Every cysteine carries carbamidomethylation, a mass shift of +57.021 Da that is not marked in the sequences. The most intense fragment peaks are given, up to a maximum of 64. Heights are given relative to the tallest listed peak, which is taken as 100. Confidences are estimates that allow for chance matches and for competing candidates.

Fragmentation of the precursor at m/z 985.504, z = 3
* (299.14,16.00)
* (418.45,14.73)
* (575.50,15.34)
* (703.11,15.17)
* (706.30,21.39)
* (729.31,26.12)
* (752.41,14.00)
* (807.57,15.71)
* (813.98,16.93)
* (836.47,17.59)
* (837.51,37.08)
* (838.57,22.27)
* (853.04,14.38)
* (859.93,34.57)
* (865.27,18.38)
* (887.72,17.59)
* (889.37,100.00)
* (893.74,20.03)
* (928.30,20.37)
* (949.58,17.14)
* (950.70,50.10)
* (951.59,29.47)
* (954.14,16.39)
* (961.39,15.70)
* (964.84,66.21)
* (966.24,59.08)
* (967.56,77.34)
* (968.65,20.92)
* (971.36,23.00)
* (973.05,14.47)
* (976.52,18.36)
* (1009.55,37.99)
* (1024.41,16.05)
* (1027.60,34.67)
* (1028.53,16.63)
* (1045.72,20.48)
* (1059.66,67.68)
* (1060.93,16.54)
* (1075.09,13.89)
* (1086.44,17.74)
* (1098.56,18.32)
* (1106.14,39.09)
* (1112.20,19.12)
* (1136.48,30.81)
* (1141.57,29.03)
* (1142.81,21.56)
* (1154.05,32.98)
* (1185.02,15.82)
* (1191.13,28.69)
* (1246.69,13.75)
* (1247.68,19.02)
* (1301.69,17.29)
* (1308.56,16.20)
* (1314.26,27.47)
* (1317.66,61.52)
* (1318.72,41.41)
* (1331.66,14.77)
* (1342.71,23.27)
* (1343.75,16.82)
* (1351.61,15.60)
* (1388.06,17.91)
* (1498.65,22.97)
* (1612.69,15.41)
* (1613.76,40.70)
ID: LTLPPGEVGYPGGIFNPFNFPTSLEYK 0.90
Bonds covered: 8 of 26
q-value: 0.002
From protein: Chlorophyll a-b binding protein, chloroplastic (KP509_33G037200, A0A8T2QNN7)
Organism: Ceratopteris richardii
Neutral mass: 2953.490 Da
Residues whose order the peaks leave open: L1-V8, G9-Y10, P11-G12, G13-I14, P17-F18, N19-F20, P21-K27
Peak annotations: b8 (807.57), y7 (837.51), y7 isotope (838.57), y15++ (887.72), y17++ (964.84), y8-NH3 (967.56), y8-NH3 isotope (968.65), b10-H2O (1009.55), b10 (1027.60), b10 isotope (1028.53), b20++ (1059.66), y9 (1098.56), y24++ or b25-H2O++ (1314.26), y11 (1342.71), y11 isotope (1343.75), b14 (1351.61), b15 (1498.65), b16 (1612.69)

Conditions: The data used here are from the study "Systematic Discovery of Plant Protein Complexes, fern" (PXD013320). The sample analysed here came from Ceratopteris richardii. Sample details: run type: fraction series; material: frond extract; extract: native extract, size exclusion chromatography. Proteolytic enzyme: trypsin. The instrument in this experiment was Orbitrap Fusion. Fragment tolerance: 0.5 m/z.